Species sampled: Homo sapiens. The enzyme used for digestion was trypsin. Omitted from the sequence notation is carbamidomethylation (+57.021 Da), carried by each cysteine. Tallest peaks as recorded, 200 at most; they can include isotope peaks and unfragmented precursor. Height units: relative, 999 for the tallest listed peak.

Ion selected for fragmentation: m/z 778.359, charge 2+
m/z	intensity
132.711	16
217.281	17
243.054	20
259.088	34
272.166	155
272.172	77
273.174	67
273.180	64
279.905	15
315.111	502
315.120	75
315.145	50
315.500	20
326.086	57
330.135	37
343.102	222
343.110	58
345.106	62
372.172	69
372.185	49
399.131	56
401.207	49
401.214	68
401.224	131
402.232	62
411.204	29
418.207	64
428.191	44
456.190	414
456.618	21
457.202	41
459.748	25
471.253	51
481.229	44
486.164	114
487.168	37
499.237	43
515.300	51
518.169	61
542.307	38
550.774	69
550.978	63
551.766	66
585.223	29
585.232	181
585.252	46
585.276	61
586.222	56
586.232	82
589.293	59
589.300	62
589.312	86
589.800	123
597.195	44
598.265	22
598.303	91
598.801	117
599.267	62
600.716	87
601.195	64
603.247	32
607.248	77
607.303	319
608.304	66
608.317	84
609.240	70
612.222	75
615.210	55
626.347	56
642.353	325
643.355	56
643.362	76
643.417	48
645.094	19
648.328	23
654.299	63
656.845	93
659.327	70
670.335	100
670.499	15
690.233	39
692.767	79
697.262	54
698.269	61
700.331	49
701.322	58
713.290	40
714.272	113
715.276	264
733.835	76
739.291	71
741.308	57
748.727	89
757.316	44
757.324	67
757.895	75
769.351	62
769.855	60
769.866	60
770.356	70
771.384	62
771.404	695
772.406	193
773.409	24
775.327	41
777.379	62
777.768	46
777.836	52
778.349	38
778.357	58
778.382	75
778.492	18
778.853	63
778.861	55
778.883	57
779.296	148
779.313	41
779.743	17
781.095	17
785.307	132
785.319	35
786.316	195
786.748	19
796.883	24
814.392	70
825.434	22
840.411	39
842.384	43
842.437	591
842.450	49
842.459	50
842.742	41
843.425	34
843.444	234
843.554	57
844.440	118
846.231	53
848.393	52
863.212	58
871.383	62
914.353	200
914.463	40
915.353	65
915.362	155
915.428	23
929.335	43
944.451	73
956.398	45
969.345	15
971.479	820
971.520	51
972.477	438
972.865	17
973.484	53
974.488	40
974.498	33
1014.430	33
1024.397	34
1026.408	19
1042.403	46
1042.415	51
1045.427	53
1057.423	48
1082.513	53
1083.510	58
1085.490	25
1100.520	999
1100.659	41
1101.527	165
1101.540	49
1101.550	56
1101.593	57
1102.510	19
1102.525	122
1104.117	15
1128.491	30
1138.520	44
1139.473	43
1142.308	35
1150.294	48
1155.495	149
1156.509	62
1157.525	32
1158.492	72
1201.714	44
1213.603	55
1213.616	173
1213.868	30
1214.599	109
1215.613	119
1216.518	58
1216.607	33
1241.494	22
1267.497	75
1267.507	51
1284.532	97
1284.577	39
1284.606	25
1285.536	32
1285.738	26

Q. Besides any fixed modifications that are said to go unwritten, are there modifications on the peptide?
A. Yes; phosphorylation on Y1.

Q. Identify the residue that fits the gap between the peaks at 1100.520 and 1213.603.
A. Observed difference: 113.083. Matching residue: leucine or isoleucine (L/I). Residue mass: 113.084.

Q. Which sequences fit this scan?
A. {"Y[+79.9663]VLEEAEQLEPR": "very strong, 99%"}

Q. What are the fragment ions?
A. 272.172 = y2, 315.111 = a2, 343.102 = b2, 401.214 = y3, 428.191 = a3, 456.190 = b3, 550.774 = y9(2+), 585.232 = b4, 598.303 = y10-H2O(2+), 598.801 = y10-NH3(2+), 607.303 = y10(2+), 642.353 = y5, 643.355 = y5 isotope, 643.362 = y5 isotope, 648.328 = y11-NH3(2+), 656.845 = y11(2+), 714.272 = b5, 757.316 = a6, 769.351 = p-H2O(2+), 769.855 = p-H2O(2+) isotope, 770.356 = p-H2O(2+) 2nd isotope, 771.404 = y6, 772.406 = y6 isotope, 773.409 = y6 2nd isotope, 778.357 = p(2+), 778.853 = p(2+) isotope, 785.307 = b6, 842.437 = y7, 914.353 = b7, 915.353 = b7 isotope, 915.362 = b7 isotope, 971.479 = y8, 972.477 = y8 isotope, 973.484 = y8 2nd isotope, 974.488 = y8 3rd isotope, 1024.397 = b8-H2O, 1042.415 = b8, 1082.513 = y9-H2O, 1083.510 = y9-NH3, 1100.520 = y9, 1101.527 = y9 isotope, 1155.495 = b9, 1156.509 = b9 isotope, 1213.603 = y10, 1267.507 = b10-NH3, 1284.532 = b10, 1285.536 = b10 isotope

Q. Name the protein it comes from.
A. Pre-mRNA-splicing factor 38A (PRPF38A, Q8NAV1), residues 169 to 180.